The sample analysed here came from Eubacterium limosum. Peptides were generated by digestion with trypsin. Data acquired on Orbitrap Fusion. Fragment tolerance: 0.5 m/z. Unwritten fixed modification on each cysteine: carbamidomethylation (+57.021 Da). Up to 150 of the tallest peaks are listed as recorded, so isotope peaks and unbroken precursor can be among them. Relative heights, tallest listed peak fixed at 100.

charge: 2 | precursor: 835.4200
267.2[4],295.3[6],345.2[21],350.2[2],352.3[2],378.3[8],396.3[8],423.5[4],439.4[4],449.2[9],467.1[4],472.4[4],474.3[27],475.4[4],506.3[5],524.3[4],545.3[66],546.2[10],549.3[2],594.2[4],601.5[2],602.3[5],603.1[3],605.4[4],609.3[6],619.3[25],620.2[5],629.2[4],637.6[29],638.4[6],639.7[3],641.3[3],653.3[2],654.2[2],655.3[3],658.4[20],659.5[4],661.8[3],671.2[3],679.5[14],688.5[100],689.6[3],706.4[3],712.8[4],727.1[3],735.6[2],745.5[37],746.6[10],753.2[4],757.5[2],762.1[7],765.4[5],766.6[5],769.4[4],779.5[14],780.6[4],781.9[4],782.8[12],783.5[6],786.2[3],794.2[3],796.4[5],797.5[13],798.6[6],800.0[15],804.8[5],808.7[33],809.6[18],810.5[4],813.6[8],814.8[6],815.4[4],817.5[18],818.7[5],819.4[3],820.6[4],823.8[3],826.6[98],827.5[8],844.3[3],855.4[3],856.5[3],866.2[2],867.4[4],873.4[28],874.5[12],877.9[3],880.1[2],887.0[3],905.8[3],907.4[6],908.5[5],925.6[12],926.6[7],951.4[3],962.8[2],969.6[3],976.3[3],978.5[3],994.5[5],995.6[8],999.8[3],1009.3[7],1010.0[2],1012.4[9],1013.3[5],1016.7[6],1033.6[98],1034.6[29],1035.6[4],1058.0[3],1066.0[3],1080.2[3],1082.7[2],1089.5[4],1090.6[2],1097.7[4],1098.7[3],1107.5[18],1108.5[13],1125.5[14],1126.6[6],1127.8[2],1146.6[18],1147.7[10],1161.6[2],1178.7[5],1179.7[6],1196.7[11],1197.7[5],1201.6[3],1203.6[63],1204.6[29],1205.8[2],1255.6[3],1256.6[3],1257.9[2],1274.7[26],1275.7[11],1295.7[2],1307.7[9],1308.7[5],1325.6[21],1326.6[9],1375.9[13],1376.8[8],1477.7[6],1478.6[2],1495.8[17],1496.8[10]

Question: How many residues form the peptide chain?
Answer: It contains 15 residues.

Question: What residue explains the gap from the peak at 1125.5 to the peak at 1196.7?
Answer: The gap amounts to 71.2; the matching residue is alanine (A) at residue mass 71.0.

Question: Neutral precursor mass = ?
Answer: It is 1668.825 Da, since (m/z − 1.00728) × 2 gives that value.

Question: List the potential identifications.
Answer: FFTAGLCQSIAEGLR (very high, 99%)

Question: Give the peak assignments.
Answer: 345.2 -> y3 | 474.3 -> y4 | 545.3 -> y5 | 658.4 -> y6 | 745.5 -> y7 | 873.4 -> y8 | 1033.6 -> y9 | 1146.6 -> y10 | 1203.6 -> y11 | 1274.7 -> y12 | 1375.9 -> y13 | 688.5 -> y13++ | 295.3 -> b2 | 396.3 -> b3 | 524.3 -> b5 | 797.5 -> b7 | 925.6 -> b8 | 1012.4 -> b9 | 1125.5 -> b10 | 1196.7 -> b11 | 1325.6 -> b12 | 1495.8 -> b14 | 856.5 -> y8-NH3 | 1256.6 -> y12-H2O | 679.5 -> y13-H2O++ | 449.2 -> b4-H2O | 506.3 -> b5-H2O | 619.3 -> b6-H2O | 907.4 -> b8-H2O | 994.5 -> b9-H2O | 1107.5 -> b10-H2O | 1178.7 -> b11-H2O | 1307.7 -> b12-H2O | 267.2 -> a2 | 609.3 -> a6 | 826.6 -> precursor-H2O++ | 475.4 -> y4 isotope | 546.2 -> y5 isotope | 620.2 -> b6-H2O isotope | 659.5 -> y6 isotope | 746.6 -> y7 isotope | 798.6 -> b7 isotope | 874.5 -> y8 isotope | 926.6 -> b8 isotope | 1013.3 -> b9 isotope | 1034.6 -> y9 isotope | 1108.5 -> b10-H2O isotope | 1126.6 -> b10 isotope | 1147.7 -> y10 isotope | 1197.7 -> b11 isotope | 1204.6 -> y11 isotope | 1275.7 -> y12 isotope | 1308.7 -> b12-H2O isotope | 1326.6 -> b12 isotope | 1376.8 -> y13 isotope | 1496.8 -> b14 isotope

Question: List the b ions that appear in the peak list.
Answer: b2, b3, b5, b7, b8, b9, b10, b11, b12 and b14.

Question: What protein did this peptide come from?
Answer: Lysophospholipase (B2M23_00475, A0AAC9QQZ1), residues 180 to 194; number of other genes with the same peptide: 1.